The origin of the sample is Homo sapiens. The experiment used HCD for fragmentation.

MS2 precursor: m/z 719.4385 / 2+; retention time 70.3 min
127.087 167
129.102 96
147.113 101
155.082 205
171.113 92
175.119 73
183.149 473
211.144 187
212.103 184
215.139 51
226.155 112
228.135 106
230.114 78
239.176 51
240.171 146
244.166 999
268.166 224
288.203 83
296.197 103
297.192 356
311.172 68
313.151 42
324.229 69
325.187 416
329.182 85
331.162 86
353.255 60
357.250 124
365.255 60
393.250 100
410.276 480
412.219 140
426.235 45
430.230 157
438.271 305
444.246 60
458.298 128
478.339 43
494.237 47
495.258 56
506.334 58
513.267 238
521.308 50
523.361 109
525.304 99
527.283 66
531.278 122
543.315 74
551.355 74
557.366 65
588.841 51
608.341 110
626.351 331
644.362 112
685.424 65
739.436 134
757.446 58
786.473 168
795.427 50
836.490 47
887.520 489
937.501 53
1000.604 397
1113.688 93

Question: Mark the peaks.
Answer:
mz,ion
147.113,y1
244.166,y2
357.250,y3
458.298,y4
557.366,y5
685.424,y6
786.473,y7
887.520,y8
1000.604,y9
1113.688,y10
171.113,b2
228.135,b3
325.187,b4
438.271,b5
551.355,b6
129.102,y1-H2O
226.155,y2-H2O
297.192,a4
410.276,a5
523.361,a6
212.103,internal GGP
268.166,internal GPI
311.172,internal TQV-H2O
313.151,internal TTQ-H2O
324.229,internal PII
329.182,internal TQV
331.162,internal TTQ
430.230,internal TTQV
444.246,internal ITTQ

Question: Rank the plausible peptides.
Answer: LGGPIITTQVTIPK
Posterior probability: 99%

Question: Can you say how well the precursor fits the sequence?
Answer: Expected m/z 719.4374; deviation +1.5 ppm.

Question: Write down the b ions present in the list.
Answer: b2, b3, b4, b5 and b6.

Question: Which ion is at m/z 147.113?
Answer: The ion at m/z 147.113 is y1, corresponding to the last residue (K), charge 1+.